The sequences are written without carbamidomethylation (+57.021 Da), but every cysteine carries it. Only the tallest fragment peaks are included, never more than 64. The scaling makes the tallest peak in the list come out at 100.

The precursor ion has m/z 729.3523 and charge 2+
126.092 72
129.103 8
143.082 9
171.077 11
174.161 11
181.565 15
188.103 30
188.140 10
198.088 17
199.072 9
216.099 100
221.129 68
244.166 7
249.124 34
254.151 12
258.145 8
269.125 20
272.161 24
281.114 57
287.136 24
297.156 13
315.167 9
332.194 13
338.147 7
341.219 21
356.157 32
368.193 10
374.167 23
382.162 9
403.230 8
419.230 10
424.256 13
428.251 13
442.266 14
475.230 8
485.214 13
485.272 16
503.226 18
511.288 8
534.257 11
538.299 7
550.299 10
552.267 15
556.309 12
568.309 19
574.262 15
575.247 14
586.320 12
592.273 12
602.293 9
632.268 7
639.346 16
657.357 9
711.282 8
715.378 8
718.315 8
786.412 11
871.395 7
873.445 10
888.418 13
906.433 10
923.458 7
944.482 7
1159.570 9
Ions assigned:
126.092,immonium K(ac)-NH3
188.103,a2
198.088,b2-H2O
199.072,b2-NH3
216.099,b2
221.129,internal TF-CO
244.166,internal K(+42.01)T-CO
249.124,internal TF
254.151,internal K(+42.01)T-H2O
258.145,internal SK(+42.01)
269.125,b3-H2O
272.161,internal K(+42.01)T
281.114,y2
287.136,b3
297.156,internal GSK(+42.01)-H2O
315.167,internal GSK(+42.01)
341.219,internal K(+42.01)K(+42.01)
356.157,b4-H2O
374.167,b4
382.162,y3
419.230,internal K(+42.01)TF
424.256,internal K(+42.01)K(+42.01)T-H2O
428.251,internal SK(+42.01)K(+42.01)
442.266,internal K(+42.01)K(+42.01)T
485.272,internal GSK(+42.01)K(+42.01)
503.226,b5-H2O
534.257,y4-H2O
552.267,y4
574.262,b6-H2O
575.247,b6-NH3
592.273,b6
632.268,b7-NH3
718.315,b8-H2O
888.418,b9-H2O
906.433,b9
1159.570,b11-H2O
Putative peptide: NTASFAGSK(+42.01)K(+42.01)TFD (90%)
Calculated monoisotopic mass: 1456.6834 Da; Precursor error: +4.5 ppm; Share of listed intensity explained: 74%; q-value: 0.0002; Taxon: Saccharomyces cerevisiae; Measured neutral mass: 1456.690 Da

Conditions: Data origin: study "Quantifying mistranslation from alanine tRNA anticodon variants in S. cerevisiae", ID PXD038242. Taxonomy: Saccharomyces cerevisiae. Conditions of this sample: material: cells; medium: medium lacking leucine and uracil. Digestion protease: trypsin. The fragmentation method was HCD, and the measurements were made on Orbitrap Eclipse.